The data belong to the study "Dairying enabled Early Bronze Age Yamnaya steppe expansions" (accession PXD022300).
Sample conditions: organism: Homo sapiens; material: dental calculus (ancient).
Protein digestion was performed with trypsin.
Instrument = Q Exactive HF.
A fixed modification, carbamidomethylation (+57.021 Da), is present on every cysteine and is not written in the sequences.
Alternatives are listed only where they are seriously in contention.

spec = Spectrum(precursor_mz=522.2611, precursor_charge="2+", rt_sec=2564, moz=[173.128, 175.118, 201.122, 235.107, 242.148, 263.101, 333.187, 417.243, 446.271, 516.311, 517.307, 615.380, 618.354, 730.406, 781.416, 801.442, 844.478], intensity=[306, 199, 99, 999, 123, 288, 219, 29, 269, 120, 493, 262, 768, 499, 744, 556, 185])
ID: DFYTALGTR 99%
PTMs: none; Formula: C47H70N12O15; Calculated mass: 1042.5084 Da; Mass error: -0.7 ppm; Cleavages seen: 6 of 8; Observed mass: 1042.508 Da; Order taken from the database: D1-F2, G7-T8
Peak annotations: y1+ 175.118, y3+ 333.187, y4+ 446.271, y5+ 517.307, y6+ 618.354, y7+ 781.416, b2+ 263.101, a2+ 235.107, internal ALG 242.148